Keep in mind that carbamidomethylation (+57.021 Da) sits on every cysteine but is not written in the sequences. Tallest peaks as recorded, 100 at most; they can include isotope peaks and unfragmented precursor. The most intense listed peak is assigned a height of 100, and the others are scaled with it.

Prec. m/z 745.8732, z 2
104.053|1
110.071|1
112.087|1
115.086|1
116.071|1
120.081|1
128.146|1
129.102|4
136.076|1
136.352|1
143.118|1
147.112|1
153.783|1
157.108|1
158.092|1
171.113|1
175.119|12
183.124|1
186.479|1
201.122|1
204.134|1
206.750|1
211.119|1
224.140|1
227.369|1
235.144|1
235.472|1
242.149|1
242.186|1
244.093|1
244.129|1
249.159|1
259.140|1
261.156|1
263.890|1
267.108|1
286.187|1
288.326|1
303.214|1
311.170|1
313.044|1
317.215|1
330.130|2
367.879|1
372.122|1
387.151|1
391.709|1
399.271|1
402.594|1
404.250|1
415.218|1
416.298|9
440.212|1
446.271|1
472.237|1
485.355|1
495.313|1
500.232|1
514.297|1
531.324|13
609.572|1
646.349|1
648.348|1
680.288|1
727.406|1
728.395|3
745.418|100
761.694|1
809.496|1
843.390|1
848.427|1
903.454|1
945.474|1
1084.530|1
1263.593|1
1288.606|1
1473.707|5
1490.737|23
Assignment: RATNAEAEVAAMTR
Confidence: fairly confident
PTMs: none
Precursor error: +0.8 ppm
Matched intensity: 21%
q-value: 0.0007
Residues whose order the peaks leave open: R1-A2, T3-E6, A7-E8, V9-A11, M12-T13
Explained peaks: Imm-M = 104.053 | Imm-R-NH3 = 112.087 | y(1)-H2O = 157.108 | y(1)-NH3 = 158.092 | y(1) = 175.119 | b(2)-NH3 = 211.119 | y(2)-NH3 = 259.140 | y(6) = 648.348 | b(8) = 843.390 | y(8) = 848.427 | b(11) = 1084.530 | y(12) = 1263.593 | precursor = 1490.737

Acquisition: Sample: Schistosoma mansoni. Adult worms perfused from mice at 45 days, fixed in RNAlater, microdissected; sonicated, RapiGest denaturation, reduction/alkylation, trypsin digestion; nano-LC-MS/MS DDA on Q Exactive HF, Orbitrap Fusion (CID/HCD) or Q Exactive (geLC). Peptides were produced with trypsin as the protease.